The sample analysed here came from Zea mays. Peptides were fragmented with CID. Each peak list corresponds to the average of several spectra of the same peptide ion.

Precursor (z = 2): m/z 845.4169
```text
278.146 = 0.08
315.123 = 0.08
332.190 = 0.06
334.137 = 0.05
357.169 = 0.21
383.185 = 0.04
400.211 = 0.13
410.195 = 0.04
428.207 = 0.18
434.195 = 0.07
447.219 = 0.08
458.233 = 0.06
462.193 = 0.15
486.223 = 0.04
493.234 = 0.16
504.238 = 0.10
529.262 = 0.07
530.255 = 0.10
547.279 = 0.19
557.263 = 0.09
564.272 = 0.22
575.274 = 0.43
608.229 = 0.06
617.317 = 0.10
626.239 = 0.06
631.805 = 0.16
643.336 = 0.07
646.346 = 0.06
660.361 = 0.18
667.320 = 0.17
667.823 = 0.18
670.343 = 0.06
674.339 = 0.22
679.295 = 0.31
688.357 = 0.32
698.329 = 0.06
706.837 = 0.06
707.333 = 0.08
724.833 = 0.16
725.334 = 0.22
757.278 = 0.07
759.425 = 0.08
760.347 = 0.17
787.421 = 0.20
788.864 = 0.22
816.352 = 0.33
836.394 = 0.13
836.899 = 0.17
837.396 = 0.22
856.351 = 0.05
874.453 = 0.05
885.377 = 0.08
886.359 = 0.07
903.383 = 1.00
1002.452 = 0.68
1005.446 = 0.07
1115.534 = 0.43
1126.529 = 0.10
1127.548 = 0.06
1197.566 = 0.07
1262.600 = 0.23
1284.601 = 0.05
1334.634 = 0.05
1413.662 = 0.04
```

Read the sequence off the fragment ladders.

The precursor m/z of 845.4169 at charge 2+ translates to a neutral mass of 1688.819 Da.

y ladder (C-terminus first), start = water + proton (19.018):
y2 278.146: +259.128 = maybe C + R, or K + M; order not shown
y4 493.234: +215.088 = maybe N + T, or Q + S; order not shown
y5 564.272: +71.038 = A
y6 679.295: +115.023 = D
y7 816.352: +137.057 = H
y8 903.383: +87.031 = S
y9 1002.452: +99.069 = V
y10 1115.534: +113.082 = L/I
y11 1262.600: +147.066 = F
From the final y ion to the whole peptide (MH+): 427.23 = residues left unassigned

b series, read from the N-terminus, beginning at a proton (1.007):
b(n) 357.169: +356.162 = residues left unassigned
b(n) 428.207: +71.038 = A
b(n) 575.274: +147.067 = F
b(n) 688.357: +113.083 = L/I
b(n) 787.421: +99.064 = V
b(n) 874.453: +87.032 = S
b(n) 1126.529: +252.076 = maybe D + H; order not shown
b(n) 1197.566: +71.037 = A
b(n) 1284.601: +87.035 = S
Delta (MH+ - H2O - last b): 387.21 = residues left unassigned

From b 1284.601, y 278.146 and the neutral mass: 128.09 = Q

Together the steps give (356.162 Da)AFLVSHDASQ(259.128 Da), with each open stretch written as its mass. Mass does not tell L from I, so L stands for either.

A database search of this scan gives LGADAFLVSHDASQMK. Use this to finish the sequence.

Gap 356.162 -> LGAD (356.170)
Gap 259.128 -> MK (259.135)
Whole peptide: calculated 1688.819 Da, measured 1688.819.

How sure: 99%
Interpreted peaks:
278.146	y2
315.123	int. GADA
332.190	int. AFL
334.137	int. DAF
357.169	b4
400.211	a5
410.195	b5-H2O
428.207	b5
447.219	int. DAFL
493.234	y4
547.279	a6
557.263	b6-H2O
564.272	y5
575.274	b6
631.805	y11^2+
660.361	a7
667.320	y12^2+
667.823	y12^2+ isotope
670.343	b7-H2O
679.295	y6
688.357	b7
698.329	b14-NH3^2+
706.837	b14^2+
707.333	b14^2+ isotope
724.833	y13^2+
725.334	y13^2+ isotope
759.425	a8
760.347	y14^2+
787.421	b8
788.864	y15^2+
816.352	y7
836.394	precursor-H2O^2+
836.899	precursor-NH3^2+
837.396	precursor-NH3^2+ isotope
874.453	b9
885.377	y8-H2O
886.359	y8-NH3
903.383	y8
1002.452	y9
1115.534	y10
1126.529	b11
1127.548	b11 isotope
1197.566	b12
1262.600	y11
1284.601	b13